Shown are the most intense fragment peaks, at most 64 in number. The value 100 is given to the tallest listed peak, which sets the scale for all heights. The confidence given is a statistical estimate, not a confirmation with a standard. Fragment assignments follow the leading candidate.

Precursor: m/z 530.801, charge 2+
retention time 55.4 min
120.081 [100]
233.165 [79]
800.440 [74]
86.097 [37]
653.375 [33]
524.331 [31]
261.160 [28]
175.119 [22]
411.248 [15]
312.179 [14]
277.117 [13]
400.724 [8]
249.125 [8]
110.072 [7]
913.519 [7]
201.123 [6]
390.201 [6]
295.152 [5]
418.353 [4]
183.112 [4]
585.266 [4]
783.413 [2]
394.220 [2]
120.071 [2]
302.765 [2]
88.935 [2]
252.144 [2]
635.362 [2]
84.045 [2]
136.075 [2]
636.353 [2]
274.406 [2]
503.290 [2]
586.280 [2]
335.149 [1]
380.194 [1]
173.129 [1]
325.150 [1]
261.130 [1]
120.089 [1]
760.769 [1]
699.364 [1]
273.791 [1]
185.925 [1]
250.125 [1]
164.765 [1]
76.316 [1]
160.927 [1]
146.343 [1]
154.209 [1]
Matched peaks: 120.081 is imm(F); 233.165 is a2+; 800.440 is y6+; 86.097 is imm(L/I); 653.375 is y5+; 524.331 is y4+; 261.160 is b2+; 175.119 is y1+; 411.248 is y3+; 312.179 is y2+; 277.117 is int FE; 400.724 is y6++; 249.125 is int FE-CO; 110.072 is imm(H); 913.519 is y7+; 390.201 is int LFE; 295.152 is y2-NH3+; 783.413 is y6-NH3+; 394.220 is y3-NH3+; 635.362 is y5-H2O+; 84.045 is imm(E-H2O); 636.353 is y5-NH3+; 503.290 is int LFEI
Peptide: FLFEIVHR
Chance of being right: 99%
Other possibilities: none found
Molecular formula: C52H77N13O11 | Calculated monoisotopic mass: 1059.5866 Da | Order taken from the database: none

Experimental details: The sample was sourced from Drosophila melanogaster. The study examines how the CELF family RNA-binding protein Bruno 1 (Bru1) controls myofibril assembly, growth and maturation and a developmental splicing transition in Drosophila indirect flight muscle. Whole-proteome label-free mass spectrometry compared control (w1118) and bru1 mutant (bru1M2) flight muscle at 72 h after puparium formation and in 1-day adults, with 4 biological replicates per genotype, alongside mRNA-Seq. Dissected flight muscle (30 flies per sample) processed with iST kit (trypsin); peptides separated on 25 cm C18 nanoLC column, 100 min gradient; Q Exactive HF, data-dependent top-10 acquisition, label-free. Sample conditions: material: flight muscle. Protein digestion was performed with trypsin. Mass spectrometer Q Exactive HF, fragmentation HCD.